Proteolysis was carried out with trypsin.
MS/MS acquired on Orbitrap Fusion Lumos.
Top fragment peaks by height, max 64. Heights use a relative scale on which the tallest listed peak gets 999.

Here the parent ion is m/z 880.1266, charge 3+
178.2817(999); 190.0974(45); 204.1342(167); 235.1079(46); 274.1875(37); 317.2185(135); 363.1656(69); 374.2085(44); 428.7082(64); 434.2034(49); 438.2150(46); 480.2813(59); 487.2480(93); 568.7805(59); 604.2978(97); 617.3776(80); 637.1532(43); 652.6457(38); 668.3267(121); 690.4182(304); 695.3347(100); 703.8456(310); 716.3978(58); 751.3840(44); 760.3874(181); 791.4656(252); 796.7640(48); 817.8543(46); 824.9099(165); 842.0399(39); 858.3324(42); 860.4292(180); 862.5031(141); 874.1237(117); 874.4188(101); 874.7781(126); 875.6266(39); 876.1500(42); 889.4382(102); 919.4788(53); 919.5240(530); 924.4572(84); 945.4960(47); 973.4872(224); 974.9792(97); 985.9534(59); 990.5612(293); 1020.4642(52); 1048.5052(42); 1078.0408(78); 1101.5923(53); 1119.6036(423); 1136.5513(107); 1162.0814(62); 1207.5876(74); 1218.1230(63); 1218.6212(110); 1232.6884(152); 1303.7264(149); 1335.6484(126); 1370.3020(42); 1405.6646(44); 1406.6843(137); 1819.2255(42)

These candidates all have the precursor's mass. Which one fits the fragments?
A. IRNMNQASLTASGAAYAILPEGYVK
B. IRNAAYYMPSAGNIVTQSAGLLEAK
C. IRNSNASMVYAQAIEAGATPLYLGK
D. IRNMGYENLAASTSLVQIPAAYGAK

IRNSNASMVYAQAIEAGATPLYLGK, candidate C. The number of matched b and y ions is 0 for A, 0 for B, 29 for C and 0 for D.

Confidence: 99%
Annotation:
ion	m/z
y9	919.5240
y11	1119.6036
b13²⁺	703.8456
y6	690.4182
y10	990.5612
y7	791.4656
b9	973.4872
b14²⁺	760.3874
b16²⁺	860.4292
y2	204.1342
b15²⁺	824.9099
y12	1232.6884
y13	1303.7264
y8	862.5031
b13	1406.6843
y3	317.2185
b12	1335.6484
b12²⁺	668.3267
p-H2O³⁺	874.1237
b23²⁺ 13C	1218.6212
b10	1136.5513
b8	874.4188
b13-NH3²⁺	695.3347
b19²⁺	974.9792
b11²⁺	604.2978
b9²⁺	487.2480
b18²⁺	924.4572
b11	1207.5876
int(YAQ)	363.1656
b8-H2O²⁺	428.7082
b23²⁺	1218.1230
y4	480.2813
b10²⁺	568.7805
y14²⁺	716.3978
y11-H2O	1101.5923
int(YAQA)	434.2034
a9	945.4960
int(YA)	235.1079
b14-H2O²⁺	751.3840
int(PLY)	374.2085